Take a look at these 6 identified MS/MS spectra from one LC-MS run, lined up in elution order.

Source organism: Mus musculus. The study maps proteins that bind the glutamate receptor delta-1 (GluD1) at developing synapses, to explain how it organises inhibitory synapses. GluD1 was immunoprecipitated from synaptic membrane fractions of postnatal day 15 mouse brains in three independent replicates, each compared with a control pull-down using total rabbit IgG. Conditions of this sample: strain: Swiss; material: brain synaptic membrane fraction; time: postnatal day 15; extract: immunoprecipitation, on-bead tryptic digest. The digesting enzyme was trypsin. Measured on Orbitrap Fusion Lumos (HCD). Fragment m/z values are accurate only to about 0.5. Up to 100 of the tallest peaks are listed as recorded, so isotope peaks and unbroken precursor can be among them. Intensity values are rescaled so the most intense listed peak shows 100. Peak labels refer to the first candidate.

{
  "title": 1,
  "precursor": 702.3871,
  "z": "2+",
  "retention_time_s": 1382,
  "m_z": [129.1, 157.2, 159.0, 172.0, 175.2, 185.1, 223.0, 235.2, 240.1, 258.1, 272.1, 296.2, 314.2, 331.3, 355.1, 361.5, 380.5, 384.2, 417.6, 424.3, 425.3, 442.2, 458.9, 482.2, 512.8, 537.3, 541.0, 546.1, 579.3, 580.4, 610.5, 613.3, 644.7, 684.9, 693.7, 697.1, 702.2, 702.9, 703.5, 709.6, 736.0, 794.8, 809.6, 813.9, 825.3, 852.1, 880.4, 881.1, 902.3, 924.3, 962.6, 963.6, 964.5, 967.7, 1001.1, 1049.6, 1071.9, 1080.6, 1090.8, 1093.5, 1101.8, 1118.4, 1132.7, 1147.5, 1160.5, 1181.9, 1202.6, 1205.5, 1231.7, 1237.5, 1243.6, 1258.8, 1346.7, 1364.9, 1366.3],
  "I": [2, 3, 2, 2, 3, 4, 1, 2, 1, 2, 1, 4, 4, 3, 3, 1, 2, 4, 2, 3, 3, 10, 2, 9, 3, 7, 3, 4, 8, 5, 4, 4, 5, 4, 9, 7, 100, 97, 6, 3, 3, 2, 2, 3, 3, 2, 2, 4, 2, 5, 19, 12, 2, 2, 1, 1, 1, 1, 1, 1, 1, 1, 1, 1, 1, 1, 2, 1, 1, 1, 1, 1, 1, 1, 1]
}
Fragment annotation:
y(9) 962.6
y(9) M+1 963.6
b(4) 442.2
precursor-H2O^2 693.7
y(4) or y(9)^2 482.2
y(5) 579.3
b(2) 185.1
b(3) 314.2
y(11)^2 610.5
b(3)-H2O 296.2
y(10)^2 546.1
b(4)-NH3 425.3
b(8) 825.3
y(1) 175.2
y(11)-NH3 1202.6
y(2) 272.1
y(10) 1090.8
b(11) 1132.7
Matches:
1. SPEQPGTKPPLPR	confident, 99%
Molecular formula: C62H102N18O19
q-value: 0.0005

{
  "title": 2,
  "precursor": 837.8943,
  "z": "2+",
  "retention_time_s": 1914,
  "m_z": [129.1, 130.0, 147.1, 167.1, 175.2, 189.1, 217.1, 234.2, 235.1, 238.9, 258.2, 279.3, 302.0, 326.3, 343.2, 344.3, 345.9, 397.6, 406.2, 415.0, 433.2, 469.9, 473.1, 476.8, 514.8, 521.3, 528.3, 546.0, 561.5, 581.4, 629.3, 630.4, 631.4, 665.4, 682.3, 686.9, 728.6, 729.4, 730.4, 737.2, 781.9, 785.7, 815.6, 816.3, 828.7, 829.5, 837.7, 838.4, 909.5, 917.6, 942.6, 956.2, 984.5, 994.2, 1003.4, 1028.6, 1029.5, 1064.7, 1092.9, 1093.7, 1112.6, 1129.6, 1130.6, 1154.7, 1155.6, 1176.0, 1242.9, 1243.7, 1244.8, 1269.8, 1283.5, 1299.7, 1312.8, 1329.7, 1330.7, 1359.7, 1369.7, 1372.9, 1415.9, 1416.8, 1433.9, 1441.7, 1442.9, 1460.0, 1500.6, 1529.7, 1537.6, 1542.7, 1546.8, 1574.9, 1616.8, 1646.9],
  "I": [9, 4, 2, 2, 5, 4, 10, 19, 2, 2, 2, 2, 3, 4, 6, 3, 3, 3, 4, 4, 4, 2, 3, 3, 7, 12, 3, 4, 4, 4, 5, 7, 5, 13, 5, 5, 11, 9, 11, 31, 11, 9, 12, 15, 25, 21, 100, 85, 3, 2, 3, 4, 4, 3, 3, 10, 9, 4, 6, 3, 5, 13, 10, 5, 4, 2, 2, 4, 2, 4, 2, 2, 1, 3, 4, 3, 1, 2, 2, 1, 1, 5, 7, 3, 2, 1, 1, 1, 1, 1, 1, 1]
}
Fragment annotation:
precursor-H2O^2 828.7
y(2) 234.2
y(13)^2 665.4
y(11) 1129.6
y(5) 521.3
b(2) 217.1
y(10) 1028.6
y(11) M+1 1130.6
y(1)-H2O 129.1
y(10)^2 514.8
b(6)-H2O 629.3
b(11) 1154.7
y(11)-NH3 1112.6
a(2) 189.1
y(4) 406.2
b(11) M+1 1155.6
b(9) 984.5
b(4) 433.2
b(12) 1269.8
b(5)-H2O 528.3
y(13) 1329.7
y(1) 147.1
y(13)-NH3 1312.8
Matches:
1. SEESLTSLHAVDGDSK	confident, 99%
Molecular formula: C68H111N19O30
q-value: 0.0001

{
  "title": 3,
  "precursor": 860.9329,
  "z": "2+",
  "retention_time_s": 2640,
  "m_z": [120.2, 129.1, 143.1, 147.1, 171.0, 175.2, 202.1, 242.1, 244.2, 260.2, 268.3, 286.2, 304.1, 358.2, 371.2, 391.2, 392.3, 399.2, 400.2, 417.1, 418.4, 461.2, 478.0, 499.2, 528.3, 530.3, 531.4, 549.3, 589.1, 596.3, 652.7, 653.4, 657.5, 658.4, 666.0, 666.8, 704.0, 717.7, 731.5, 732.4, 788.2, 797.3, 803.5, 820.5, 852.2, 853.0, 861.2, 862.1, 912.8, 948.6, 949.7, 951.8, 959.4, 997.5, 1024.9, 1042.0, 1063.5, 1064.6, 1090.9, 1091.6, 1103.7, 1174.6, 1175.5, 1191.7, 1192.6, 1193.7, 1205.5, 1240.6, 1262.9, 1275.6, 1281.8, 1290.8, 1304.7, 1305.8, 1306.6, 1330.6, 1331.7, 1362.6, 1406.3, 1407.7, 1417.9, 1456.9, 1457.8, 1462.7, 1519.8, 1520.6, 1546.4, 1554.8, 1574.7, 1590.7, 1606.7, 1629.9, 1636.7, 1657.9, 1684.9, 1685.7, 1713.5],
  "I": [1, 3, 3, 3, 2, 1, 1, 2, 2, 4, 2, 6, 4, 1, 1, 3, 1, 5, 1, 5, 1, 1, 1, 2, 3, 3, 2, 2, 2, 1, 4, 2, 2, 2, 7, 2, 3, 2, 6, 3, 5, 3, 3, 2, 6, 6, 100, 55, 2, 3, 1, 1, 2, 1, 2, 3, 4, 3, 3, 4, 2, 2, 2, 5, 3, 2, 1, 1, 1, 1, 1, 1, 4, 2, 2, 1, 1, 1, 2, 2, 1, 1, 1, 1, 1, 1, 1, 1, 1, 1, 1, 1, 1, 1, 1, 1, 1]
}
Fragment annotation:
b(11)^2 666.0
b(12)^2 731.5
b(3)-H2O 286.2
precursor-H2O^2 852.2
y(9) 1191.7
b(4)-H2O 399.2
b(4) 417.1
y(10) 1304.7
b(3) 304.1
y(8) 1063.5
y(10)^2 652.7
y(2) 260.2
y(13)^2 803.5
y(4) 528.3
y(7) 948.6
b(5) 530.3
y(9) M+1 1192.6
y(3) 391.2
y(1)-H2O 129.1
y(1) 147.1
y(10) M+1 1305.8
y(9)-NH3 1174.6
y(6) 820.5
b(6) 658.4
y(5) 657.5
y(9)-NH3 M+1 1175.5
b(11) 1330.6
y(9)^2 596.3
y(7) M+1 949.7
a(2) 175.2
b(4)-H2O M+1 400.2
b(11) M+1 1331.7
y(3) M+1 392.3
y(11) 1417.9
b(13) 1574.7
Matches:
1. DSTLLQDKYEHMLK	confident, 99%
Molecular formula: C75H121N19O25S
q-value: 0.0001

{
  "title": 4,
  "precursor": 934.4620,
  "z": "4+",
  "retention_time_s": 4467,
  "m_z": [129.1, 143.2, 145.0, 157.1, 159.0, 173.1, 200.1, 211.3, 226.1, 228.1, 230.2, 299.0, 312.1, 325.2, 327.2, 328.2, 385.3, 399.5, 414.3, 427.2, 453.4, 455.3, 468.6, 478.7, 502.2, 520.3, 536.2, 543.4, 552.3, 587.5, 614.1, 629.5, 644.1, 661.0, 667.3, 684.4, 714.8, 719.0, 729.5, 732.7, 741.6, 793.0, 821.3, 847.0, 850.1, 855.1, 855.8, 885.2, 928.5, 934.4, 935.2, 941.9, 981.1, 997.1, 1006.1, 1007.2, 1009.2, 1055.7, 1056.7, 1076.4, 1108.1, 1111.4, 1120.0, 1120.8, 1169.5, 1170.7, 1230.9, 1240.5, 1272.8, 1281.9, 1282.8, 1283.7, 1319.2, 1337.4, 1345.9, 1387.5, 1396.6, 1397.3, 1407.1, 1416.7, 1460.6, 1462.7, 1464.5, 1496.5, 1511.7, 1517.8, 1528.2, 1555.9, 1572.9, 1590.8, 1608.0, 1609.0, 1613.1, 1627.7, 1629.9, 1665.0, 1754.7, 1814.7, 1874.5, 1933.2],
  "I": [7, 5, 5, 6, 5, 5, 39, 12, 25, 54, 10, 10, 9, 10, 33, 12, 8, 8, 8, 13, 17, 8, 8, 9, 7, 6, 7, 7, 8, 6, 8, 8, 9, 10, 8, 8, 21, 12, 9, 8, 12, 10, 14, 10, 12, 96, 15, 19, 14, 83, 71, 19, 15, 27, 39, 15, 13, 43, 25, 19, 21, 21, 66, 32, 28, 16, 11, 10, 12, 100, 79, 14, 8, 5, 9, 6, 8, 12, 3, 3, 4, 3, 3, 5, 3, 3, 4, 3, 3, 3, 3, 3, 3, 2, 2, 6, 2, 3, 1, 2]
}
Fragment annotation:
y(21)^2 1281.9
y(21)^3 855.1
y(18)^2 1120.0
b(2) 228.1
y(17)^2 1055.7
a(2) 200.1
y(16)^2 1006.1
b(3) 327.2
y(19)^2 1169.5
y(16)-H2O^2 or y(25)-H2O^3 997.1
y(27)^3 1108.1
y(15)^2 941.9
y(21)-H2O^2 1272.8
b(6) 729.5
y(22)^2 1345.9
b(4) 414.3
y(11) or y(23)^2 1396.6
y(5) 667.3
y(4)-H2O 536.2
y(1)-H2O 157.1
imm W 159.0
y(24)^2 1460.6
y(29)^2 1754.7
Matches:
1. NLVSWESQTQPQVQVQDEEITEDDLRLIHER	confident, 99%
Molecular formula: C159H252N46O58
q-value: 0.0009

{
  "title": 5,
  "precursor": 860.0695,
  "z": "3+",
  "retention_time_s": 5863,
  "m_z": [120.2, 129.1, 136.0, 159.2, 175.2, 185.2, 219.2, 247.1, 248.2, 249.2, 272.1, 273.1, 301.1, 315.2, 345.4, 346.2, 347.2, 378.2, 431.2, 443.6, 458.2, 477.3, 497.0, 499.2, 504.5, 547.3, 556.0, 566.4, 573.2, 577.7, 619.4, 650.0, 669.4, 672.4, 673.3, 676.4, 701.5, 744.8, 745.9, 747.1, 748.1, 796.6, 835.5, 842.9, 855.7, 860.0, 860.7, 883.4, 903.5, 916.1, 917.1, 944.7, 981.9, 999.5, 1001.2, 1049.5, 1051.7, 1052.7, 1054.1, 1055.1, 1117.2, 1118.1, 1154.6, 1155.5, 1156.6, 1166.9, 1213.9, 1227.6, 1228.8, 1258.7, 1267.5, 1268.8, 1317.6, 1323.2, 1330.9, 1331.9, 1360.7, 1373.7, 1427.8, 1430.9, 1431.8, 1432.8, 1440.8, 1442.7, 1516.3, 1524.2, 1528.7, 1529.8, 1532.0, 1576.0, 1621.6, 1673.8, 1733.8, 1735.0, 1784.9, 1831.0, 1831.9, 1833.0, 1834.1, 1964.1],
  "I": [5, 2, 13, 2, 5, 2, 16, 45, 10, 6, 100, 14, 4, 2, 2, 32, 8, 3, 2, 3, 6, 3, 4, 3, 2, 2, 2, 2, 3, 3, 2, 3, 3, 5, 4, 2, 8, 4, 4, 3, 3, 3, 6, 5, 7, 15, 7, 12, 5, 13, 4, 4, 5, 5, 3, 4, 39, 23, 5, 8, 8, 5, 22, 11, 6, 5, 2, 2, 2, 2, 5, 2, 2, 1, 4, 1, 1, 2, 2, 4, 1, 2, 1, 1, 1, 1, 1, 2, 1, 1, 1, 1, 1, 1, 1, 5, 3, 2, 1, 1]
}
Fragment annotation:
y(2) 272.1
b(2) 247.1
y(18)^2 1051.7
b(3) 346.2
y(10) 1154.6
a(2) 219.2
imm Y 136.0
b(15)^2 883.4
y(10) M+1 1155.5
y(19)^2 1117.2
y(18)^3 701.5
y(1) 175.2
y(11) 1267.5
imm F 120.2
b(9) 1049.5
y(10)^2 577.7
b(4) 477.3
y(6) 676.4
y(13) 1529.8
Matches:
1. VFVMPNMDDVYIPIMHSAMDPR	confident, 99%
Molecular formula: C114H176N28O32S4
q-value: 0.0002

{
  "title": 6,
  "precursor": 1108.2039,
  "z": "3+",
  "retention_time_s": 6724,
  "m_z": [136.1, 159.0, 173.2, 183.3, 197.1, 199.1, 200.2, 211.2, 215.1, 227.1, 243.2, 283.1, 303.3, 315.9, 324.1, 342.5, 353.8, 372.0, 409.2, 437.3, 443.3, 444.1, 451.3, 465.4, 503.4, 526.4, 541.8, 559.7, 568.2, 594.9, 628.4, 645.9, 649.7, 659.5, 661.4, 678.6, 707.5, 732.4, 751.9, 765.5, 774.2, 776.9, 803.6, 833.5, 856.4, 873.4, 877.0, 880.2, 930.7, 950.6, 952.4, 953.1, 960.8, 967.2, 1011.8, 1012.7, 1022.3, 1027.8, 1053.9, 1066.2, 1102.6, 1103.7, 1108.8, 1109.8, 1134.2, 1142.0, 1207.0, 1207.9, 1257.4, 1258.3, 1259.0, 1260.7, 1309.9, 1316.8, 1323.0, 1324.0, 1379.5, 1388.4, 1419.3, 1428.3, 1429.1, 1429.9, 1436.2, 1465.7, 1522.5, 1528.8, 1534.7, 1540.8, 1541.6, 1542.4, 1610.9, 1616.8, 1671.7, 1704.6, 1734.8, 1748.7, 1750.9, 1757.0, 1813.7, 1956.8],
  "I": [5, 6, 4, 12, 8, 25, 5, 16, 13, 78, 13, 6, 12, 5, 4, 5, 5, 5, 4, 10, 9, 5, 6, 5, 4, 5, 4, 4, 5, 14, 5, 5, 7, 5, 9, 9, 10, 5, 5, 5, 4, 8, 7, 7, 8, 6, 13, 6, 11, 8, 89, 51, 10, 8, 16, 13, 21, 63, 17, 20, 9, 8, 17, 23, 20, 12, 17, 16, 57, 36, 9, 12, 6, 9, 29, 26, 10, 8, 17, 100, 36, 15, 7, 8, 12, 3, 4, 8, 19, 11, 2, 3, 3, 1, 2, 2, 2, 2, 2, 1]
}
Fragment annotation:
y(23)^3 952.4
y(25)^3 1027.8
y(20)^2 1257.4
y(21)^2 1323.0
y(19)^2 1207.0
y(16)^2 1011.8
y(10)^2 594.9
a(2) 215.1
b(2) 243.2
b(21)^2 1260.7
y(2) 303.3
y(15)^2 930.7
y(22)^2 1379.5
b(6)-H2O 661.4
y(11) 1316.8
precursor-H2O^3 1102.6
y(25)^2 1540.8
y(6) 803.6
imm W 159.0
b(4)-H2O 451.3
imm Y 136.1
Matches:
1. ELPEPLMTFELYDEWIQASNIQEQDKR	confident, 98%
Molecular formula: C148H224N36O49S
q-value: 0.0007